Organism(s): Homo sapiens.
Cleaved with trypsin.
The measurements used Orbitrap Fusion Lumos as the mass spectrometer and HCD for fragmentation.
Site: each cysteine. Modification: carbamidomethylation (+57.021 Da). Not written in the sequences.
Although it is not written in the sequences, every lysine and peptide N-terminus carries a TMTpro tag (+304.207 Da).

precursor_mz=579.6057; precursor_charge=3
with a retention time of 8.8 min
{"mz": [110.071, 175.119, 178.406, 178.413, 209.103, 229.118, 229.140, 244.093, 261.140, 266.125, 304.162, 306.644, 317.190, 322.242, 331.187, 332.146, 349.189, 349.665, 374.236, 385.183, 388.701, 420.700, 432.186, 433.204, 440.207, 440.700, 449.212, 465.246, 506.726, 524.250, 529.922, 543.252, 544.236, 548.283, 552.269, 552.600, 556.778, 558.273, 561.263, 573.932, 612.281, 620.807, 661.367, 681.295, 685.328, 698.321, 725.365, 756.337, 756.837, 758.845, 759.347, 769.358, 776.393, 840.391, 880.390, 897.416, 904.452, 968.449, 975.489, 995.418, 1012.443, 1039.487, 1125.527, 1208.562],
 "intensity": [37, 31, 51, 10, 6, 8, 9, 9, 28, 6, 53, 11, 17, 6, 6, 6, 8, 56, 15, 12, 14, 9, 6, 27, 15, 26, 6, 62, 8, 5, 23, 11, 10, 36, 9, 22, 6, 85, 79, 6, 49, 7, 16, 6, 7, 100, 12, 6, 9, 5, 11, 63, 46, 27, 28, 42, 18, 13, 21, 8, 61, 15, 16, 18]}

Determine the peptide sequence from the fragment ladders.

Precursor record: m/z 579.6057 | charge 3+ | neutral mass 1735.795 Da.

y ions, from the C-terminus, starting at water plus a proton (19.018):
y1 175.119: +156.101 = R
y2 304.162: +129.043 = E
y3 433.204: +129.042 = E
y4 561.263: +128.059 = Q
y5 698.321: +137.058 = H
y6 769.358: +71.037 = A
y7 897.416: +128.058 = Q
y8 1012.443: +115.027 = D
y9 1125.527: +113.084 = L/I
Remainder from the last y ion to MH+: 611.28 = a gap that could be C(+57.02) + M(+15.99), after taking off the terminal +304.21

b-ion ladder, read starting at the N-terminus, from a single proton (1.007):
b1 465.246: +464.239 = C(+57.02) with the terminal +304.21
b2 612.281: +147.035 = M(+15.99)
b3 725.365: +113.084 = L/I
b4 840.391: +115.026 = D
b5 968.449: +128.058 = Q
b6 1039.487: +71.038 = A

The matched peptide is CM[Oxidation]IDQAHQEER, calculated mass 1735.794 Da. Note that the steps do not separate L from I.

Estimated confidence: confident
What each peak is:
y1: 175.119
y2: 304.162
y3: 433.204
y4: 561.263
y5: 698.321
y5++: 349.665
y6: 769.358
y6++: 385.183
y7: 897.416
y7++: 449.212
y8: 1012.443
y8++: 506.726
y9: 1125.527
b1: 465.246
b2: 612.281
b3: 725.365
b4: 840.391
b5: 968.449
b6: 1039.487
y4-H2O: 543.252
y4-NH3: 544.236
y5-NH3: 681.295
y7-NH3: 880.390
y7-H2O++: 440.207
y7-NH3++: 440.700
y8-NH3: 995.418
y10-CH4SO: 1208.562
b2-CH4SO: 548.283
b3-CH4SO: 661.367
b4-CH4SO: 776.393
b5-CH4SO: 904.452
b6-CH4SO: 975.489
parent-CH4SO+++: 558.273
parent-NH3+++: 573.932
internal AH: 209.103
internal ID: 229.118
internal DQ: 244.093
internal HQ: 266.125
H immonium: 110.071